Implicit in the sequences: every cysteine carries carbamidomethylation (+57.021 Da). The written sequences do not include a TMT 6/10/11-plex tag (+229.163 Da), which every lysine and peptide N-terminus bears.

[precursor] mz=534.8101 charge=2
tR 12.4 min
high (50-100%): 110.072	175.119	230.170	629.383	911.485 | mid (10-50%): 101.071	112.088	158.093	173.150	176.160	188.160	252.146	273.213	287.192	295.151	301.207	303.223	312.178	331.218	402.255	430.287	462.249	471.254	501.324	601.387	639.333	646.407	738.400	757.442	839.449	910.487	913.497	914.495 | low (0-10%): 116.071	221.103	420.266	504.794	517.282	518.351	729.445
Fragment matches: 175.119 -> y1 +R, 312.178 -> y2 +H, 639.333 -> y5 +AQQ, 738.400 -> y6 +V, 331.218 -> b1 +T, 430.287 -> b2 +V, 501.324 -> b3 +A, 629.383 -> b4 +Q, 757.442 -> b5 +Q, 158.093 -> y1-NH3, 295.151 -> y2-NH3, 303.223 -> a1, 601.387 -> a4, 729.445 -> a5, 101.071 -> Imm-Q, 110.072 -> Imm-H, 112.088 -> Imm-R-NH3, 230.170 -> whole tag
Rank 1: TVAQQHR (high, 99%)
PTMs: only the fixed ones
Formula: C42[13C]4H78N15[15N]O13
Precursor mass error: +1.7 ppm
Share of listed intensity explained: 60%
Bonds covered: 6 of 6
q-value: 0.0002
Protein match: EH domain-binding protein 1-like protein 1 (Ehbp1l1, Q99MS7)
Residues: 1650-1656
Taxon: Mus musculus

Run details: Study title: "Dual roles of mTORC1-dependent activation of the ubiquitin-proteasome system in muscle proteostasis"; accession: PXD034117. In terms of species, the sample is from Mus musculus. Conditions of this sample: material: skeletal muscle. The proteins had been digested by trypsin. Measured on Q Exactive HF.